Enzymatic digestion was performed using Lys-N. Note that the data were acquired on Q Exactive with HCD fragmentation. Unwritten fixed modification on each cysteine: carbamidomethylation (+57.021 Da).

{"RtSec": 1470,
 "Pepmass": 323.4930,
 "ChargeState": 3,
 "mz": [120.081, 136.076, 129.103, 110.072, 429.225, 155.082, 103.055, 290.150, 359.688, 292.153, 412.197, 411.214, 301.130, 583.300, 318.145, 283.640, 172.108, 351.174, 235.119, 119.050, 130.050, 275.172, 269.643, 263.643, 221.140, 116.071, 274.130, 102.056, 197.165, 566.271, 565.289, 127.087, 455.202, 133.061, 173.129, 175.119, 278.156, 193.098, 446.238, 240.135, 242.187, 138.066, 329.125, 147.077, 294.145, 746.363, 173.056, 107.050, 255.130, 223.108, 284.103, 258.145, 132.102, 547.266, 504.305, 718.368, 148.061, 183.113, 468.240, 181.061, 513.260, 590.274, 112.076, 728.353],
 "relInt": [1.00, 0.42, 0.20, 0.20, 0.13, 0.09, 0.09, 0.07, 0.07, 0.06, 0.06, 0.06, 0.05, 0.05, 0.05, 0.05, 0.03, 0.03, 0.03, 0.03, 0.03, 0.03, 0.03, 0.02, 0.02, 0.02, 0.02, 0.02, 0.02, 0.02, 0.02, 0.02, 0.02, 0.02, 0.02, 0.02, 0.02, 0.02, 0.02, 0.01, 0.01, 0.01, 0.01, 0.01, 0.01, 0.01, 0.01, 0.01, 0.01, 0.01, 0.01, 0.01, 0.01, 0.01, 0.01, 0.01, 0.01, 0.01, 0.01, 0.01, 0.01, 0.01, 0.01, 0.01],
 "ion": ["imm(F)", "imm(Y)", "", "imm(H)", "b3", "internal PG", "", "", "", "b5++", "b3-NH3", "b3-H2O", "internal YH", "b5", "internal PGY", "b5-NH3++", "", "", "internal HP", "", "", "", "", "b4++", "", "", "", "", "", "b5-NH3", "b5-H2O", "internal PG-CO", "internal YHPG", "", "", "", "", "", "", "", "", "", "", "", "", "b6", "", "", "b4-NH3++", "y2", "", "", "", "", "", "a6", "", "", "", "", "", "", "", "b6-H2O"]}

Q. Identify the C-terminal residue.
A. Glycine, symbol G.

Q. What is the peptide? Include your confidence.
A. KYHPGYFG (prob. 99%)

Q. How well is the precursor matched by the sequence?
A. Error in ppm: +2.0 (calculated m/z 323.4923).